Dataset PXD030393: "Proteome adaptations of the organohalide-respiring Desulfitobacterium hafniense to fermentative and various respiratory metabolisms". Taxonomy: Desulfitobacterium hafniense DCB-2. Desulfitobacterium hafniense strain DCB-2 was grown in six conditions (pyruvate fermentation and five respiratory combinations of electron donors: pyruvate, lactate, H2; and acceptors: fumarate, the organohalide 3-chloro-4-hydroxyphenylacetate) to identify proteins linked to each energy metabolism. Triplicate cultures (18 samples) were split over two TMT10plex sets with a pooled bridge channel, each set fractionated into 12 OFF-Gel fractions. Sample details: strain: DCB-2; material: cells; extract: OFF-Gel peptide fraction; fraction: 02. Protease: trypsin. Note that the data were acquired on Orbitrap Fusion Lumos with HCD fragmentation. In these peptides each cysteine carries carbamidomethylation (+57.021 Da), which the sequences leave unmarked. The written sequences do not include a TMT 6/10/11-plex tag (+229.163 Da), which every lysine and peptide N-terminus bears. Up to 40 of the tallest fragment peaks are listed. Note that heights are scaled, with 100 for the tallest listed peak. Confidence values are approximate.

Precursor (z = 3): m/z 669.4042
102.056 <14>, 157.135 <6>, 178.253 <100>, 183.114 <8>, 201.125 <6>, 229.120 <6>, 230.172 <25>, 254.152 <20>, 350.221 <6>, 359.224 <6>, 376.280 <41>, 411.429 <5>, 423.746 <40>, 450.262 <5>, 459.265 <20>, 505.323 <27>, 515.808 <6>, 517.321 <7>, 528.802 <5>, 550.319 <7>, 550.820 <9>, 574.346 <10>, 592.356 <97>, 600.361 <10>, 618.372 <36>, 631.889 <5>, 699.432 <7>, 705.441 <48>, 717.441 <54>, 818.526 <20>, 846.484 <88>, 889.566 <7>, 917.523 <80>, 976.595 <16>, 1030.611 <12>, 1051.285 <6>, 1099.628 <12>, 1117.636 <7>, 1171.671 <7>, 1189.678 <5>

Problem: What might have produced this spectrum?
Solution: LSSTVEAISALISEK
Certainty: 99%

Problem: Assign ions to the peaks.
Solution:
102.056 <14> immonium E, 157.135 <6> unassigned, 178.253 <100> unassigned, 183.114 <8> int TV-H2O, 201.125 <6> int TV, 229.120 <6> int VE, 230.172 <25> whole tag, 254.152 <20> unassigned, 350.221 <6> unassigned, 359.224 <6> unassigned, 376.280 <41> y1, 411.429 <5> unassigned, 423.746 <40> unassigned, 450.262 <5> unassigned, 459.265 <20> unassigned, 505.323 <27> y2, 515.808 <6> unassigned, 517.321 <7> b3, 528.802 <5> unassigned, 550.319 <7> unassigned, 550.820 <9> unassigned, 574.346 <10> y3-H2O, 592.356 <97> y3, 600.361 <10> b4-H2O, 618.372 <36> b4, 631.889 <5> unassigned, 699.432 <7> b5-H2O, 705.441 <48> y4, 717.441 <54> b5, 818.526 <20> y5, 846.484 <88> b6, 889.566 <7> y6, 917.523 <80> b7, 976.595 <16> y7, 1030.611 <12> b8, 1051.285 <6> unassigned, 1099.628 <12> b9-H2O, 1117.636 <7> b9, 1171.671 <7> unassigned, 1189.678 <5> unassigned

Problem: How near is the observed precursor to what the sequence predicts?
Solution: Calculation gives m/z 669.3977, hence an error of +9.7 ppm.